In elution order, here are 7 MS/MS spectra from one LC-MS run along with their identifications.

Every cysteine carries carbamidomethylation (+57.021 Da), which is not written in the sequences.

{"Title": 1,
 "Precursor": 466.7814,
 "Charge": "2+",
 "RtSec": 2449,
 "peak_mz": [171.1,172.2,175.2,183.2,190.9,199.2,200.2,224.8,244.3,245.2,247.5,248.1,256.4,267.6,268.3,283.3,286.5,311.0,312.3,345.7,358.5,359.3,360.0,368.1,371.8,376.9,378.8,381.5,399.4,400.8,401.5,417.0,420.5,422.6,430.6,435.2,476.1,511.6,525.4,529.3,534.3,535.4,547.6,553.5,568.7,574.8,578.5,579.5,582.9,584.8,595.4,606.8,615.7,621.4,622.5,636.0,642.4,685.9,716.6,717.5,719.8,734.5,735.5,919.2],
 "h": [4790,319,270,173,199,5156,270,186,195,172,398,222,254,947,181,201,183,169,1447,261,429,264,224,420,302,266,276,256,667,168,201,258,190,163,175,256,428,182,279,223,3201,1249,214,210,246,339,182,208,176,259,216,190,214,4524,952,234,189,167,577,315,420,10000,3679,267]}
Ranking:
1) VVLSPYVR (0.99)
Observed mass: 931.548 Da
Peak annotations:
m/z 175.2: y1
m/z 534.3: y4
m/z 267.6: y4^2
m/z 621.4: y5
m/z 734.5: y6
m/z 199.2: b2
m/z 312.3: b3
m/z 399.4: b4
m/z 171.1: a2
m/z 535.4: y4 M+1
m/z 622.5: y5 M+1
m/z 735.5: y6 M+1

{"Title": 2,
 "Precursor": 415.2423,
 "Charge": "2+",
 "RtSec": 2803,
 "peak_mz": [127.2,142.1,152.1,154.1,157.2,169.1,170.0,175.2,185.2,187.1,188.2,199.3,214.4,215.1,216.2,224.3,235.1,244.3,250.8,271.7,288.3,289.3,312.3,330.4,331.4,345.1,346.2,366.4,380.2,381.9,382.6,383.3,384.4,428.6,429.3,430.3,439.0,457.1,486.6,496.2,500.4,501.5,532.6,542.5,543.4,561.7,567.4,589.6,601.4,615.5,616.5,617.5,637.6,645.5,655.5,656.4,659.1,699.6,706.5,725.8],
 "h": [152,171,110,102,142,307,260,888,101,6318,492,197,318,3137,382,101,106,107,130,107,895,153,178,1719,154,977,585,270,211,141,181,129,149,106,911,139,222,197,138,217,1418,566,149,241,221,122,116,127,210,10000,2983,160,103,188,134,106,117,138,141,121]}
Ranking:
1) DVDVILR (0.99)
Observed mass: 828.470 Da
Peak annotations:
m/z 175.2: y1
m/z 288.3: y2
m/z 500.4: y4
m/z 615.5: y5
m/z 215.1: b2
m/z 330.4: b3
m/z 429.3: b4
m/z 542.5: b5
m/z 187.1: a2
m/z 430.3: b4 M+1
m/z 501.5: y4 M+1
m/z 616.5: y5 M+1

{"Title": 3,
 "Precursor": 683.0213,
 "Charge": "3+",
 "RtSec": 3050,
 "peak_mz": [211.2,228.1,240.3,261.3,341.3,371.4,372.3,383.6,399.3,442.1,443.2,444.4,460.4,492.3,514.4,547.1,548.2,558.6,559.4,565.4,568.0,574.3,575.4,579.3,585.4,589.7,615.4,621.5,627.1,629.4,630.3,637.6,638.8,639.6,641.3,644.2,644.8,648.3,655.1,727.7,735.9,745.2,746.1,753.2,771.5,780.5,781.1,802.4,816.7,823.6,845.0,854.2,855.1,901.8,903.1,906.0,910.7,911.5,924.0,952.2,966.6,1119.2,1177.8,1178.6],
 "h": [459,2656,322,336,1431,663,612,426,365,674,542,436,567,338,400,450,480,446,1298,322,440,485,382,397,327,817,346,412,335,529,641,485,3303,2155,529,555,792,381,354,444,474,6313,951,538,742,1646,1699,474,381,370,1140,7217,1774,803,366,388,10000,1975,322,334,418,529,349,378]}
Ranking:
1) VQIFAPDVPQMHVVDHSK (0.98)
Observed mass: 2046.042 Da
Peak annotations:
m/z 371.4: y3
m/z 585.4: y5
m/z 1177.8: y10
m/z 589.7: y10^2
m/z 638.8: y11^2
m/z 745.2: y13^2
m/z 780.5: y14^2
m/z 854.2: y15^2
m/z 910.7: y16^2
m/z 228.1: b2
m/z 341.3: b3
m/z 559.4: b5
m/z 771.5: b7
m/z 845.0: y15-H2O^2
m/z 901.8: y16-H2O^2
m/z 211.2: b2-NH3
m/z 460.4: a4

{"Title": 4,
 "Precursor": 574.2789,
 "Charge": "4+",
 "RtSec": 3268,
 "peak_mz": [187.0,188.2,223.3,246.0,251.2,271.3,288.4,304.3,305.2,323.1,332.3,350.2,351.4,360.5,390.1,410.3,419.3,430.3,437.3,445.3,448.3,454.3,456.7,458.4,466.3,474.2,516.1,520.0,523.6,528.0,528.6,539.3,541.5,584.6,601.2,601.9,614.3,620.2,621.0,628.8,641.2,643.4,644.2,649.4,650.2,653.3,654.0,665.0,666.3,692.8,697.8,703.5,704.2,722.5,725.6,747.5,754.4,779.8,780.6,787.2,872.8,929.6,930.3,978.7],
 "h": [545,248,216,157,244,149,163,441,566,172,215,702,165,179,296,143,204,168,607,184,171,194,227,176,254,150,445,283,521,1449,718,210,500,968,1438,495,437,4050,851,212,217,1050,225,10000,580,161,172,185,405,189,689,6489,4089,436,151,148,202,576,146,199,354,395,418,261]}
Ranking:
1) DAYSGGSVNLYHVREDGWIR (0.99)
Observed mass: 2293.086 Da
Peak annotations:
m/z 584.6: y9^2
m/z 722.5: y11^2
m/z 601.2: y15^3
m/z 929.6: y16^2
m/z 649.4: y17^3
m/z 703.5: y18^3
m/z 187.0: b2
m/z 350.2: b3
m/z 437.3: b4
m/z 332.3: b3-H2O
m/z 419.3: b4-H2O
m/z 620.2: y16^3 or b7-H2O
m/z 643.4: y17-H2O^3 or y17-NH3^3
m/z 351.4: b3 M+1

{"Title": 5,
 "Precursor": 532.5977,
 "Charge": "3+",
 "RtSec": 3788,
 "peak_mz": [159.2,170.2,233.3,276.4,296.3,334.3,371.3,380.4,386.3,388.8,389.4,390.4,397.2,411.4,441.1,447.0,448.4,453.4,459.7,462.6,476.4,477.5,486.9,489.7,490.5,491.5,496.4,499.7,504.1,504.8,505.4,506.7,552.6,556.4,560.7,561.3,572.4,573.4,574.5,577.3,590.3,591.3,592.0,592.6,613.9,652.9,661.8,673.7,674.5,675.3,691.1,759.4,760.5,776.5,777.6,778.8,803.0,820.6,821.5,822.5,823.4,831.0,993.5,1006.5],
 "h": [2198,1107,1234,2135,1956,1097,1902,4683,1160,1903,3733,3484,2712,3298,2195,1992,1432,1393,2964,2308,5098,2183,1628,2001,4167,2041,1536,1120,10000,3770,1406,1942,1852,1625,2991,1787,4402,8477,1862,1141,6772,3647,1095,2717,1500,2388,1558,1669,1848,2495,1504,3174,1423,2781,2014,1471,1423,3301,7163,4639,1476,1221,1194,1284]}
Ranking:
1) CHLVYFWNSLTR (0.99)
Observed mass: 1594.771 Da
Peak annotations:
m/z 276.4: y2
m/z 389.4: y3
m/z 476.4: y4
m/z 590.3: y5
m/z 776.5: y6
m/z 388.8: y6^2
m/z 462.6: y7^2
m/z 820.6: b6
m/z 1006.5: b7
m/z 504.1: b7^2
m/z 371.3: y3-H2O
m/z 159.2: imm W
m/z 477.5: y4 M+1

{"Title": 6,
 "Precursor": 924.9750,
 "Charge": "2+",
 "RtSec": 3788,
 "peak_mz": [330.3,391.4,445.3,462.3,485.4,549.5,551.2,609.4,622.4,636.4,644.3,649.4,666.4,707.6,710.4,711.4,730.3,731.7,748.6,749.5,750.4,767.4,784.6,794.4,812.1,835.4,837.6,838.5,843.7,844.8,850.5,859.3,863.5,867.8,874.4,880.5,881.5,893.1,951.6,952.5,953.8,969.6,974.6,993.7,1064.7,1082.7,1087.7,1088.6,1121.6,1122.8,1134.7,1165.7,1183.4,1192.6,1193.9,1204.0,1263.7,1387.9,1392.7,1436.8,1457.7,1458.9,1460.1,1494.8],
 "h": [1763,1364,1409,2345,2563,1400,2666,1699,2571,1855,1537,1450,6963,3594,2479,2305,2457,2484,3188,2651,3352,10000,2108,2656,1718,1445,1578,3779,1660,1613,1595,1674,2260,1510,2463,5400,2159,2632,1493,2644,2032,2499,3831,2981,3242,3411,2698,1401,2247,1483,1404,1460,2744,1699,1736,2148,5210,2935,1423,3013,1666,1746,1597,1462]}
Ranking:
1) QVQTEAAQLLTGFSNKN (0.99)
Observed mass: 1847.935 Da
Peak annotations:
m/z 462.3: y4
m/z 609.4: y5
m/z 666.4: y6
m/z 767.4: y7
m/z 880.5: y8
m/z 993.7: y9
m/z 1121.6: y10
m/z 1192.6: y11
m/z 1263.7: y12
m/z 1392.7: y13
m/z 969.6: b9
m/z 1082.7: b10
m/z 1387.9: b13
m/z 445.3: y4-NH3
m/z 649.4: y6-NH3
m/z 750.4: y7-NH3
m/z 863.5: y8-NH3
m/z 710.4: b7-H2O
m/z 838.5: b8-H2O
m/z 951.6: b9-H2O
m/z 952.5: b9-NH3
m/z 1064.7: b10-H2O
m/z 1165.7: b11-H2O
m/z 881.5: y8 M+1
m/z 1122.8: y10 M+1

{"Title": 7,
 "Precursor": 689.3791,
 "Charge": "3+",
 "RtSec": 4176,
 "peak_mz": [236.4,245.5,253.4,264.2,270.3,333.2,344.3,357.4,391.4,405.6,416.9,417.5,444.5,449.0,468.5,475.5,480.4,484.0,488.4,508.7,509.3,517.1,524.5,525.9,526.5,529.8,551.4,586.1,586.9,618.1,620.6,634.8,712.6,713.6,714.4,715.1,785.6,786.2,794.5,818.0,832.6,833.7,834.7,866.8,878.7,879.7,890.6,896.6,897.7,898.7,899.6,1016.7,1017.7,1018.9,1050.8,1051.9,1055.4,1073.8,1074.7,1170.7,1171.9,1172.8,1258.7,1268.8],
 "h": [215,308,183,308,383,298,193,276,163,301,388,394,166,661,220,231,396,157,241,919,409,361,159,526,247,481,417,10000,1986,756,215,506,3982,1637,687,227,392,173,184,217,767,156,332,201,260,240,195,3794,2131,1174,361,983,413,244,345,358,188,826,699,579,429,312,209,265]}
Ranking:
1) LRPTPFPSPGPSPALAFWK (0.99)
Observed mass: 2065.115 Da
Peak annotations:
m/z 333.2: y2
m/z 480.4: y3
m/z 551.4: y4
m/z 832.6: y7
m/z 416.9: y7^2
m/z 1016.7: y9
m/z 508.7: y9^2
m/z 1073.8: y10
m/z 1170.7: y11
m/z 586.1: y11^2
m/z 270.3: b2
m/z 468.5: b4
m/z 712.6: b6
m/z 896.6: b8
m/z 449.0: b8^2
m/z 1050.8: b10
m/z 525.9: b10^2
m/z 618.1: b12^2
m/z 878.7: b8-H2O
m/z 488.4: b9-H2O^2
m/z 713.6: b6 M+1
m/z 833.7: y7 M+1
m/z 897.7: b8 M+1
m/z 1017.7: y9 M+1
m/z 1074.7: y10 M+1
m/z 1171.9: y11 M+1

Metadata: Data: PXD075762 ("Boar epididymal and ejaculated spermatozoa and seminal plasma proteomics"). The sample was sourced from Sus scrofa domesticus. SDS protein extraction, SDS-PAGE (4-20%) cut into 20 bands, in-gel digestion, C18 zip-tip cleanup; nanoLC (PepMap C18 50 cm, 90 min gradient) on LTQ Orbitrap Velos, positive DDA top-20 CID. Sample details: strain: Pietrain; material: epididymal spermatozoa; health: mature fertile; fraction: gel band 14; extract: SDS extraction, SDS-PAGE in-gel tryptic digest. Digestion: trypsin. Instrument = LTQ Orbitrap Velos; fragmentation = CID. MS2 resolution: low (0.5 m/z tolerance).